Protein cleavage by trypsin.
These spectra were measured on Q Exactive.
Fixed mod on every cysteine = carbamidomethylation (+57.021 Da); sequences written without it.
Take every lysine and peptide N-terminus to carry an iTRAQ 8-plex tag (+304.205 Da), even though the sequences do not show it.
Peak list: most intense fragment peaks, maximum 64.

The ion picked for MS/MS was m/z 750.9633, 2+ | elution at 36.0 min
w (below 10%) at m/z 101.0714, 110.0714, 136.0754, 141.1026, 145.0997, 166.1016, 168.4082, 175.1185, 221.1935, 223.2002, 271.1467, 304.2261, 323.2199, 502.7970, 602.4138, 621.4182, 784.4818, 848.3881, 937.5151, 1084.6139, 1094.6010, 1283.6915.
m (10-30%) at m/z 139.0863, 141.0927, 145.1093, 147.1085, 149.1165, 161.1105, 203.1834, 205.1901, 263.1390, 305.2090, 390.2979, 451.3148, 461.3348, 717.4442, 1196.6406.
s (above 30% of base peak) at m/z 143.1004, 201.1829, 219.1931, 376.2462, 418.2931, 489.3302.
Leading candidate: LALDYGIK
Confidence: possible, 50%
Alternatives: LAIDYGIK (possible, 50%)
I/L variants: identical fragment masses.
Precursor neutral mass: 1499.912 Da
Peak assignments for the first candidate:
489.3302 → b2+
418.2931 → b1+
451.3148 → y1+
305.2090 → tag ion
717.4442 → b4+
461.3348 → a2+
390.2979 → a1+
784.4818 → y4+
136.0754 → imm(Y)
602.4138 → b3+
937.5151 → b6+
621.4182 → y3+